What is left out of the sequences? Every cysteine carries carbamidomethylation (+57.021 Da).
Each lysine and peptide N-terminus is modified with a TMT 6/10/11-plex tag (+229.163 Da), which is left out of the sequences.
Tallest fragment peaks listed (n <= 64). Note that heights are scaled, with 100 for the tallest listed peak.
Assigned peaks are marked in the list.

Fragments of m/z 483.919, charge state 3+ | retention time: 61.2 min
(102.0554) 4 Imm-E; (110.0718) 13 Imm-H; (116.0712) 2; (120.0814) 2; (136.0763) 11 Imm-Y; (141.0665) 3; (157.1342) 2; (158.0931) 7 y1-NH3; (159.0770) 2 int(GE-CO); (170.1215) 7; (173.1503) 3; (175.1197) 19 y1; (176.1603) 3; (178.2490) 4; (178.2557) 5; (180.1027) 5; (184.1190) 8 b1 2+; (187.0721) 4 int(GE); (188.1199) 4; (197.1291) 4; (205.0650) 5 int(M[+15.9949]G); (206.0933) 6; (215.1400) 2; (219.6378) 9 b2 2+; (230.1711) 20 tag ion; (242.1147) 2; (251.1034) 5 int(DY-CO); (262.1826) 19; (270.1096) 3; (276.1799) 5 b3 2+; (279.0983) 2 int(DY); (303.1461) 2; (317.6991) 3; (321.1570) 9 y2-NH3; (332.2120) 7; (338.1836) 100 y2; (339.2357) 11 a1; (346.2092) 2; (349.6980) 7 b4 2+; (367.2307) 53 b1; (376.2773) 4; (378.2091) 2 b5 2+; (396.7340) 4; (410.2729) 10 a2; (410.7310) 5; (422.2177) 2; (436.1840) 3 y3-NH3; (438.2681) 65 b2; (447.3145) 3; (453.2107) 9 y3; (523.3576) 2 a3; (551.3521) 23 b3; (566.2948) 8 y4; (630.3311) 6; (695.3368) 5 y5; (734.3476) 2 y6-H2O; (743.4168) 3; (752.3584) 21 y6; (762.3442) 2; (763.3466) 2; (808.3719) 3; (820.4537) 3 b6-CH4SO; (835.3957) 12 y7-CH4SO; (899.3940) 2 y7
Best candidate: HALM[+15.9949]GEIDYR
Assignment confidence: near certain
Mods: oxidation on M4 | Formula: C60[13C]4H101N16[15N]O19S | Matched intensity: 79% | Cleavages seen: 9 of 9 | Protein match: Hydantoinase/oxoprolinase (Dhaf_2734, B8FWE8) | Position in protein: 99-108 | Precursor neutral mass: 1448.735 Da | Cleavage: one end was not made by the enzyme | Residues whose order the peaks leave open: none

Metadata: The sample material stems from Desulfitobacterium hafniense DCB-2. The sample: strain: DCB-2; material: cells; extract: OFF-Gel peptide fraction; fraction: 04. Digestion: trypsin. Spectra from Orbitrap Fusion Lumos, fragmentation method HCD.